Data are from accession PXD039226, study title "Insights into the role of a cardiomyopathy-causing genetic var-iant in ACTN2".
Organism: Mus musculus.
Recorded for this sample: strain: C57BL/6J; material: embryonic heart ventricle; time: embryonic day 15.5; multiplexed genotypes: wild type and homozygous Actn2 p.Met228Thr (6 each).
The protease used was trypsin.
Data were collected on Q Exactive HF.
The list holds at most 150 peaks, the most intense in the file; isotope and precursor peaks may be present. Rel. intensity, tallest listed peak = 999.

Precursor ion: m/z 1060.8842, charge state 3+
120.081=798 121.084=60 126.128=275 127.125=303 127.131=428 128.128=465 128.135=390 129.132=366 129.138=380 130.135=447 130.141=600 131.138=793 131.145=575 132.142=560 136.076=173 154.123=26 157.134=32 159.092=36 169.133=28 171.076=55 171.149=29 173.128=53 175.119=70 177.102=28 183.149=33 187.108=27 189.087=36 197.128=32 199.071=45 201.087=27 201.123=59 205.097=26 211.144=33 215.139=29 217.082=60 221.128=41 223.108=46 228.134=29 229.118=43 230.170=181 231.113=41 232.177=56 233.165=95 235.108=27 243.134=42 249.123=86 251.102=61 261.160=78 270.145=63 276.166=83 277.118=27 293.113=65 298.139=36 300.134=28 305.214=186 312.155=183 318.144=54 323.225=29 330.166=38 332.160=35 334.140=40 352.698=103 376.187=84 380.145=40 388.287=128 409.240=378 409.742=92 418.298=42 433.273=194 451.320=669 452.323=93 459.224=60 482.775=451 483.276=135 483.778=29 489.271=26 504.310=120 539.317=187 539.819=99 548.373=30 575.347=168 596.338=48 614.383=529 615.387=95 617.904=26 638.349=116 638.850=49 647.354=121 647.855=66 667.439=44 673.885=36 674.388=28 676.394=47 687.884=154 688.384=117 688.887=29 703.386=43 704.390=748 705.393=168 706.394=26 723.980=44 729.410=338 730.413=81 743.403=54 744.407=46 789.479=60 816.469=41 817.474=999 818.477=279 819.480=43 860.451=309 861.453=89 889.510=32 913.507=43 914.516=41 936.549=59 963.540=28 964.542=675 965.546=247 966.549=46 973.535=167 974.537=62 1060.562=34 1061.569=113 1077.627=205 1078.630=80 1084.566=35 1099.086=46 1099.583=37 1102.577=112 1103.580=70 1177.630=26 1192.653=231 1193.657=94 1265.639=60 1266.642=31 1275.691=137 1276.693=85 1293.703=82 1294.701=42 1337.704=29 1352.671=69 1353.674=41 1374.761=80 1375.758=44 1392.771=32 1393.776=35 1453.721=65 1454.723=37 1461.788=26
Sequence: (+304.21)-QAAELFLDTVSTFTSYELMDYK(+304.21) (99%)
Modified residues: a TMTpro tag on the N-terminus and a TMTpro tag on K22 | Monoisotopic mass: 3179.6234 Da | Precursor mass error: +2.3 ppm | Share of listed intensity explained: 79% | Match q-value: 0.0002 | Organism: Mus musculus | Precursor neutral mass: 3179.631 Da | Order taken from the database: S11-F13
Peak assignments: 120.081 F immonium, 121.084 F immonium isotope, 126.128 reporter ion, 127.125 reporter ion, 127.131 reporter ion, 128.128 reporter ion, 128.135 reporter ion, 129.132 reporter ion, 129.138 reporter ion, 130.135 reporter ion, 130.141 reporter ion, 131.138 reporter ion, 131.145 reporter ion, 132.142 reporter ion, 136.076 Y immonium, 171.076 internal ST-H2O, 173.128 internal TV-CO, 187.108 internal VS, 189.087 internal ST, 199.071 internal DT-H2O, 201.087 internal AE, 201.123 internal TV, 215.139 internal EL-CO, 217.082 internal DT, 221.128 internal TF-CO, 223.108 internal SY-CO, 229.118 internal LD, 231.113 internal TF-H2O, 233.165 internal LF-CO, 243.134 internal EL, 249.123 internal TF, 251.102 internal SY, 261.160 internal LF, 293.113 internal YE, 305.214 intact tag, 312.155 internal LDT-H2O, 330.166 internal LDT, 376.187 internal FLD, 380.145 internal SYE, 433.273 b1, 451.320 y1, 452.323 y1 isotope, 489.271 internal LFLD, 504.310 b2, 575.347 b3, 614.383 y2, 615.387 y2 isotope, 676.394 a4, 704.390 b4, 705.393 b4 isotope, 706.394 b4 2nd isotope, 729.410 y3, 730.413 y3 isotope, 789.479 a5, 817.474 b5, 818.477 b5 isotope, 819.480 b5 2nd isotope, 860.451 y4, 861.453 y4 isotope, 936.549 a6, 964.542 b6, 965.546 b6 isotope, 966.549 b6 2nd isotope, 973.535 y5, 974.537 y5 isotope, 1077.627 b7, 1078.630 b7 isotope, 1084.566 y6-H2O, 1102.577 y6, 1103.580 y6 isotope, 1192.653 b8, 1193.657 b8 isotope, 1265.639 y7, 1266.642 y7 isotope, 1275.691 b9-H2O, 1276.693 b9-H2O isotope, 1293.703 b9, 1294.701 b9 isotope, 1352.671 y8, 1353.674 y8 isotope, 1374.761 b10-H2O, 1375.758 b10-H2O isotope, 1392.771 b10, 1393.776 b10 isotope, 1453.721 y9, 1454.723 y9 isotope, 1461.788 b11-H2O